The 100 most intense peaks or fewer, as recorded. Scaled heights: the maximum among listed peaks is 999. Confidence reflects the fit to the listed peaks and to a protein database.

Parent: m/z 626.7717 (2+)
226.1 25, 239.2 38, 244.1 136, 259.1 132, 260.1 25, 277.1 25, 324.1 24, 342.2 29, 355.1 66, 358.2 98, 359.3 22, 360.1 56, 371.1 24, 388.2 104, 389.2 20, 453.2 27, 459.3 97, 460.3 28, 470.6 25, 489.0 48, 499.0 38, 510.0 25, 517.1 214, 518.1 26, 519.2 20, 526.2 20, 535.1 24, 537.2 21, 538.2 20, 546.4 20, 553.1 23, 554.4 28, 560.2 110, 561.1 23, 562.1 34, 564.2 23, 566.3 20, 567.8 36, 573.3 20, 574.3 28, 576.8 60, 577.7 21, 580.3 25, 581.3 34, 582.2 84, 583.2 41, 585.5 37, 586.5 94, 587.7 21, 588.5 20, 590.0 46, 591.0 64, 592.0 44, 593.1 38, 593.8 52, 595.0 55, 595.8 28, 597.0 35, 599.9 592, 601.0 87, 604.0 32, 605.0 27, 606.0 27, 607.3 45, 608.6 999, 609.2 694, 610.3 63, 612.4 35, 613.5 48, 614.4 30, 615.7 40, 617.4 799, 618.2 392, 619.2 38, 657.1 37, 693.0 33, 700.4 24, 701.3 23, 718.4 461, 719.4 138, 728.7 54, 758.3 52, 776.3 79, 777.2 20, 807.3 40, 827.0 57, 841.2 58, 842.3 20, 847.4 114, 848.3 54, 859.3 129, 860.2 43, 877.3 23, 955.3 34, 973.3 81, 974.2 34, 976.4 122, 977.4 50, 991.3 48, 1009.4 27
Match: EM(ox)EETGTTNPK
Confidence: confident
Mods: oxidation on M2
Molecular formula: C49H81N13O23S
Calculated mass: 1251.5289 Da
Explained intensity: 35%
Cleavages seen: 8 of 10
Measured neutral mass: 1251.529 Da
Fragment assignments:
226.1 y2-18
244.1 y2
259.1 b2-18
277.1 b2
358.2 y3
359.3 y3+i
388.2 b3-18
389.2 b3-18+i
459.3 y4
460.3 y4+i
517.1 b4-18
518.1 b4-18+i
535.1 b4
560.2 y5
561.1 y5+i
617.4 y6
700.4 y7-18
718.4 y7
719.4 y7+i
776.3 b7-18
847.4 y8
848.3 y8+i
976.4 y9
977.4 y9+i
1009.4 b9

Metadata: The sample under study is from Magallana gigas. Experimental condition: material: gill mitochondria; extract: phosphoprotein-enriched mitochondrial proteins. Proteins were cut into peptides with trypsin. MS2 resolution: low (0.5 m/z tolerance).